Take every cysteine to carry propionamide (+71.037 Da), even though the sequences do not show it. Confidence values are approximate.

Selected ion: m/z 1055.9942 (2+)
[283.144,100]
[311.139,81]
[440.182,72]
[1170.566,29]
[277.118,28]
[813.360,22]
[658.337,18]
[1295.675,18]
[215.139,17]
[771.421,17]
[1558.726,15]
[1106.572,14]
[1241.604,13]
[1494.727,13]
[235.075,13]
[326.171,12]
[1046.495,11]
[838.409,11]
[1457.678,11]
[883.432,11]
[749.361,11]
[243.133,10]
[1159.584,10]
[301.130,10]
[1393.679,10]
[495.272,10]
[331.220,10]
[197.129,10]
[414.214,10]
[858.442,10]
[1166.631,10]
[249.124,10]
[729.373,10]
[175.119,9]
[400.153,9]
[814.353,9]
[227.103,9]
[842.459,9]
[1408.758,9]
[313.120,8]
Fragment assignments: {"313.120": "y2", "400.153": "y3", "813.360": "y6", "1170.566": "y9", "1241.604": "y10", "1457.678": "y12", "1558.726": "y13", "311.139": "b2", "440.182": "b3", "249.124": "y2-64", "749.361": "y6-64", "1106.572": "y9-64", "1393.679": "y12-64", "1494.727": "y13-64", "283.144": "a2", "197.129": "IT-18 internal", "215.139": "IT internal", "235.075": "SM[Oxidation] internal", "243.133": "EI internal", "277.118": "FE internal", "301.130": "HY internal", "414.214": "LHY internal", "495.272": "PFLH internal", "658.337": "PFLHY internal", "771.421": "PFLHYL internal"}
Interpretation: YFEITSEAPFLHYLSM[Oxidation]F, very strong
PTMs: oxidation on M16 | Formula: C102H139N19O28S | Precursor error: -0.9 ppm | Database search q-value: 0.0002 | Protein: Coronin-1A (CORO1A, P31146) | Taxon: Homo sapiens | Cleavage: one end was not made by the enzyme

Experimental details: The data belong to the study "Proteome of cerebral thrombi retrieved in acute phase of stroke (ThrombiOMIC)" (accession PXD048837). Material from Homo sapiens was analysed. Proteomic profiling of cerebral thrombi retrieved by mechanical thrombectomy from acute ischemic stroke patients with large vessel occlusion, aimed at finding biomarkers of clinical outcome and understanding stroke physiopathology. Thrombus lysates were separated into gel portions (130-40 kDa and 40-15 kDa) and analysed by label-free LC-MS/MS; these runs are the 130-40 kDa portion of six thrombi. Sample details: material: cerebral thrombus; clinical group: acute ischemic stroke with large vessel occlusion; treatment: mechanical thrombectomy; extract: gel portion 130-40 kDa, in-gel tryptic digest. Peptides were produced with trypsin as the protease. Instrument and fragmentation method: Q Exactive, HCD.